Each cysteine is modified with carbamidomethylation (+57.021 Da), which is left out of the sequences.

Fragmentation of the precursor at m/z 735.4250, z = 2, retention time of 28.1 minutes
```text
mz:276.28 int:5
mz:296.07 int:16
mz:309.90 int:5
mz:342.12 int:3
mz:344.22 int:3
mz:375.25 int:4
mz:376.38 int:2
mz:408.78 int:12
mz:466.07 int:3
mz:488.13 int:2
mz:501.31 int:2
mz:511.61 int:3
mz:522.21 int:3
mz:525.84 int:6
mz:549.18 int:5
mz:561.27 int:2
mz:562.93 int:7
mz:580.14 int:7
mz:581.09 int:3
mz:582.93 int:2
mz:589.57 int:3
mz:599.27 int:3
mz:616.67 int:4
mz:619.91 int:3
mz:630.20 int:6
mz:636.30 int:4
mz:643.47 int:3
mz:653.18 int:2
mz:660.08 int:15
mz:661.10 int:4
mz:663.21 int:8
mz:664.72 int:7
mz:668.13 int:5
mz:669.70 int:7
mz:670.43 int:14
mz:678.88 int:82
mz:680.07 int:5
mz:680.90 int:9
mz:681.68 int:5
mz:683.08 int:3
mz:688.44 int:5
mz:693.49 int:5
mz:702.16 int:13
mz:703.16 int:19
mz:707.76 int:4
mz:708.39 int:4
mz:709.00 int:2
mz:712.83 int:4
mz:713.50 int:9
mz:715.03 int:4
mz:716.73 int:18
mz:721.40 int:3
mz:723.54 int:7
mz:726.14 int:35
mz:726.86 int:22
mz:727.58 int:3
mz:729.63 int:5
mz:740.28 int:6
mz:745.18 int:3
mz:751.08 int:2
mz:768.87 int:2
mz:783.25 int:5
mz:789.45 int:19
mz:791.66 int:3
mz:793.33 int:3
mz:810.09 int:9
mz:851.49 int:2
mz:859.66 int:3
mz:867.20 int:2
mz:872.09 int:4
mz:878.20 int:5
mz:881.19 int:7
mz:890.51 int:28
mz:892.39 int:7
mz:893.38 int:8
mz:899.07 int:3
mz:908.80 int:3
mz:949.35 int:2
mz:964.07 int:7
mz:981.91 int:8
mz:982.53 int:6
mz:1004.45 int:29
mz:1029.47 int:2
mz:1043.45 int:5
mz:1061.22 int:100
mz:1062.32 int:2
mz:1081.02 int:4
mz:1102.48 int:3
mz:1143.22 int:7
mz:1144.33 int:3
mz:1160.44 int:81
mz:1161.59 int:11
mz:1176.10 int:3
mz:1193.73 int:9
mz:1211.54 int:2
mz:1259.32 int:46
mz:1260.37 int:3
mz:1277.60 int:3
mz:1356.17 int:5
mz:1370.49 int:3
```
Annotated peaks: y4 488.13, y6 +AT 660.08, y7 +E 789.45, y9 +NT 1004.45, y10 +G 1061.22, y11 +V 1160.44, y12 +V 1259.32, y13²⁺ +P 678.88, b3 +IPV 309.90, b5 +VG 466.07, b6 +N 580.14, b7 +T 680.90, b8 +E 810.09, b9 +A 881.19, y8-H2O 872.09, b6-NH3 562.93, precursor-H2O²⁺ 726.14, b6 isotope 581.09, y6 isotope 661.10, y10 isotope 1062.32, y11 isotope 1161.59, y12 isotope 1260.37
First choice: IPVVGNTEATIVTR
Confidence: 0.99
Molecular formula: C64H112N18O21
Precursor error: +7.1 ppm
Cleavages seen: 10 of 13
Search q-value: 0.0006
Order taken from the database: I11-R14

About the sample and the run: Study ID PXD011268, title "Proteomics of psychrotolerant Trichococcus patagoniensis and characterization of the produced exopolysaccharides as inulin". Origin (species): Trichococcus patagoniensis. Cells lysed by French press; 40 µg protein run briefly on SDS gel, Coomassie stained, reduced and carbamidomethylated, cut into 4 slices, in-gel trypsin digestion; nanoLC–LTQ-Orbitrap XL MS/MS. Conditions of this sample: strain: DSM 18806T; material: cells; treatment: growth at 0 °C; extract: French press lysate, in-gel tryptic digest; fraction: gel slice c. The proteins underwent trypsin digestion. Note that fragmentation was by CID. MS2 resolution: low (0.5 m/z tolerance).